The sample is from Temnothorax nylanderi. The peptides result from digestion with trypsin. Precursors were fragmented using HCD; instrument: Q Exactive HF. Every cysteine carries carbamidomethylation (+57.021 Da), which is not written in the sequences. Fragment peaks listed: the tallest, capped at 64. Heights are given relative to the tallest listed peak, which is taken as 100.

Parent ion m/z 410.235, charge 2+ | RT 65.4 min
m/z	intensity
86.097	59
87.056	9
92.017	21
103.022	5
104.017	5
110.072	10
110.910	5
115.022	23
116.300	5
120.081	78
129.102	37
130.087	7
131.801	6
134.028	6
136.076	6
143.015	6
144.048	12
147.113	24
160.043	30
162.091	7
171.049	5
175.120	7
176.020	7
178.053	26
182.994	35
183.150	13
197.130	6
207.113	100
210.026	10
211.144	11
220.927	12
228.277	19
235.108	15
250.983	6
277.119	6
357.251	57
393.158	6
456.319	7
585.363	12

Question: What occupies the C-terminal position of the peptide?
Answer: Lysine, K.

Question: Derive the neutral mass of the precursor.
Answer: The m/z less the proton mass (1.00728), all multiplied by 2, is 818.455 Da.

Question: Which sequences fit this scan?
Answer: SFEVPIK, probability 90%

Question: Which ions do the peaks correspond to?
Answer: imm L/I (86.10) | imm F (120.08) | y1-H2O (129.10) | y1-NH3 (130.09) | y1 (147.11) | internal PI-CO (183.15) | internal VP (197.13) | a2 (207.11) | internal PI (211.14) | b2 (235.11) | internal FE (277.12) | y3 (357.25) | y4 (456.32) | y5 (585.36)

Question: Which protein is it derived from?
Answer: Minor histocompatibility antigen H13 (LOC112464892, A0A6J1R4Y5, Temnothorax curvispinosus), residues 242 to 248; number of other genes with the same peptide: 1.